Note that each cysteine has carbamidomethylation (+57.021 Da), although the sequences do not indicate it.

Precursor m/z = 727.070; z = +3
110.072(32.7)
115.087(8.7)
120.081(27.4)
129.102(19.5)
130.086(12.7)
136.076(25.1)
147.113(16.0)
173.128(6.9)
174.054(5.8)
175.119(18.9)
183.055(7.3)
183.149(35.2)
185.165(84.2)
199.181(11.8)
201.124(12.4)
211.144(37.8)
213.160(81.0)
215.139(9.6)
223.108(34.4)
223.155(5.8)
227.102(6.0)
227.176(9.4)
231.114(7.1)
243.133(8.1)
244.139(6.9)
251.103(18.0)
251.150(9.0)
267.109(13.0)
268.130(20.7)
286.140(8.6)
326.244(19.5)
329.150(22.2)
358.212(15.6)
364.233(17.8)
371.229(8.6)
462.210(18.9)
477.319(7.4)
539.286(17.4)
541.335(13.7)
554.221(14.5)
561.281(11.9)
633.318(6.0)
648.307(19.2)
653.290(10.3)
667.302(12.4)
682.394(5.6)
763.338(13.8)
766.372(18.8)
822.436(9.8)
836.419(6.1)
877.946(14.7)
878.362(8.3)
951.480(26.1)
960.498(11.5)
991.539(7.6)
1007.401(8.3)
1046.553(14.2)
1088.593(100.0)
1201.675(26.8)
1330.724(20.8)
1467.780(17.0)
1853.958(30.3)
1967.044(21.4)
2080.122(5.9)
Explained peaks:
147.113: y1
541.335: y5
991.539: y8
1088.593: y9
1201.675: y10
1330.724: y11
1467.780: y12
877.946: y15(2+)
1853.958: y16
1967.044: y17
2080.122: y18
213.160: b2
326.244: b3
129.102: y1-H2O
130.086: y1-NH3
185.165: a2
173.128: internal-LS-CO
183.149: internal-LP-CO
199.181: internal-LL-CO
201.124: internal-LS
211.144: internal-LP
215.139: internal-EL-CO
227.176: internal-LL
243.133: internal-EL
267.109: internal-EH
371.229: internal-LVGT
110.072: immonium H
136.076: immonium Y
Top hit: VLLVGTEHELPYMRPPLSK 99%
Modifications: none
Share of listed intensity explained: 59%
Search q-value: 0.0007
Order not fixed by the main ion series: G5-E7, Y12-R14, P15-S18

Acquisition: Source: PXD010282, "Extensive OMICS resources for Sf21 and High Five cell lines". Organisms in this study: Spodoptera frugiperda and Trichoplusia ni. The sample: strain: Sf21; material: cells; extract: tryptic peptides, high pH reversed-phase prefractionated; method: MaxQuant Andromeda peak list, HCD FTMS. Proteins were subjected to digestion with trypsin. Fragments with a clear isotope pattern were recalculated as singly charged ions.